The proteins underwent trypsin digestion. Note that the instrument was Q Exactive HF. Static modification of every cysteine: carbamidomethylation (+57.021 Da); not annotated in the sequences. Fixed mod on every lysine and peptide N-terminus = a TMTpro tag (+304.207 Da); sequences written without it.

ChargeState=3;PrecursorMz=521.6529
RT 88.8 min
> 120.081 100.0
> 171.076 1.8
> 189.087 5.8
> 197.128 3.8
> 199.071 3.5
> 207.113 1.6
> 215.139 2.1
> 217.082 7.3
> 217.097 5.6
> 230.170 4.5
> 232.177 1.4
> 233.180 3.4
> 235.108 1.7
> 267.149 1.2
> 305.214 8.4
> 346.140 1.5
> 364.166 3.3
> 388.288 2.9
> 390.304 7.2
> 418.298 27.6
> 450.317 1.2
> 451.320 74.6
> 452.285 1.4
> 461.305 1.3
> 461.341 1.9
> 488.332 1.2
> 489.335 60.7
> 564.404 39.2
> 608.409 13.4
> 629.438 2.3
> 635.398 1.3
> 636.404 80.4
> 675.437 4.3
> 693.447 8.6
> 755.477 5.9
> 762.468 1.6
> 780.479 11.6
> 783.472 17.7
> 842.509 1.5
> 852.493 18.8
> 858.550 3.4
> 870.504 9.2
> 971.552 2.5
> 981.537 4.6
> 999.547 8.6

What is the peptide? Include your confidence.
IAFFSELK, 0.99

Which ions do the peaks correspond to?
120.081 = immonium F | 189.087 = internal SE-28 | 199.071 = internal SE-18 | 207.113 = internal FS-28 | 217.082 = internal SE | 217.097 = internal FS-18 | 235.108 = internal FS | 305.214 = whole tag | 390.304 = a(1) | 418.298 = b(1) | 451.320 = y(1) | 461.341 = a(2) | 489.335 = b(2) | 564.404 = y(2) | 608.409 = a(3) | 636.404 = b(3) | 675.437 = y(3)-18 | 693.447 = y(3) | 755.477 = a(4) | 762.468 = y(4)-18 | 780.479 = y(4) | 783.472 = b(4) | 842.509 = a(5) | 852.493 = b(5)-18 | 870.504 = b(5) | 971.552 = a(6) | 981.537 = b(6)-18 | 999.547 = b(6)

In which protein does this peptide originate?
Trafficking protein particle complex subunit 11 (Trappc11, D3ZHI8), residues 230 to 237.

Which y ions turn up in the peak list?
y1, y2, y3 and y4.